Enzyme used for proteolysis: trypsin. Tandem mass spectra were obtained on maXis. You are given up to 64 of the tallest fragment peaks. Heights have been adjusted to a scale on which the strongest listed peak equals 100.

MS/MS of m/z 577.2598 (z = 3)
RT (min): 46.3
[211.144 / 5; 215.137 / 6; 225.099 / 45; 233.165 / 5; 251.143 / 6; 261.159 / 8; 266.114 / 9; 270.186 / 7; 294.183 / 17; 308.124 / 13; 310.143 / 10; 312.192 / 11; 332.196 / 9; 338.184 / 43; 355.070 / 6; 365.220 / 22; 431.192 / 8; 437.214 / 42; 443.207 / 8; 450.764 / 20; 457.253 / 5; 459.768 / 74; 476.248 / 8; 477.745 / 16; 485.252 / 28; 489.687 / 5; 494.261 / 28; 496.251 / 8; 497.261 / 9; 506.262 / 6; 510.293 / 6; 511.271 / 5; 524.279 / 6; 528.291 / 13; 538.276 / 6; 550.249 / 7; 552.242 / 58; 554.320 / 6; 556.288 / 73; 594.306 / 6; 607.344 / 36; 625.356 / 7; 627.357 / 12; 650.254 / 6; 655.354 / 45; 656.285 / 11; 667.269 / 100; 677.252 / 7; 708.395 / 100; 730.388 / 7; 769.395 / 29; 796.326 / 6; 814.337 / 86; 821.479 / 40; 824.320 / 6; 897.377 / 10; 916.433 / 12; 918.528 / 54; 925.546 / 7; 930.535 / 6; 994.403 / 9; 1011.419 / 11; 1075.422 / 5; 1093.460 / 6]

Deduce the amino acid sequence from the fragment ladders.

A neutral mass of 1728.758 Da follows from the precursor at m/z 577.2598 with charge 3+.

y ladder, read from the C-terminal end, beginning with water plus a proton (19.018):
y? 437.214: +418.196 = an unassigned stretch
y? 552.242: +115.028 = D
y? 667.269: +115.027 = D
y? 814.337: +147.068 = F
y? 1075.422: +261.085 = a gap that could be C(+57.02) + T, or M(+15.99) + N
MH+ exceeds the last y ion by 654.34, corresponding to an unassigned stretch

Reading from the N-terminal end, the b series starts at a proton (1.007):
b2 225.099: +224.092 = a gap that could be H + S
b3 338.184: +113.085 = L/I
b4 485.252: +147.068 = F
b5 556.288: +71.036 = A
b6 655.354: +99.066 = V
b7 769.395: +114.041 = N
b8 916.433: +147.038 = M(+15.99)

Combined: (224.092 Da)LFAVNM(+15.99)FDD(418.196 Da). These steps give only the mass of each gap. Each L may be isoleucine.

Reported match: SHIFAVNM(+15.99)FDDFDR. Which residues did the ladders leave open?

224.092 = SH (calculated 224.091)
418.196 = FDR (calculated 418.196)
Total: 1728.757 Da calculated, 1728.758 Da from the precursor.

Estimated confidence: 99%
What each peak is: 225.099 [b2]; 233.165 [internal IF-CO]; 261.159 [internal IF]; 332.196 [internal IFA]; 338.184 [b3]; 437.214 [y3]; 457.253 [a4]; 485.252 [b4]; 528.291 [a5]; 538.276 [b5-H2O]; 552.242 [y4]; 556.288 [b5]; 655.354 [b6]; 667.269 [y5]; 769.395 [b7]; 796.326 [y6-H2O]; 814.337 [y6]; 897.377 [y7-CH4SO]; 916.433 [b8]; 1011.419 [y8-CH4SO]; 1075.422 [y8]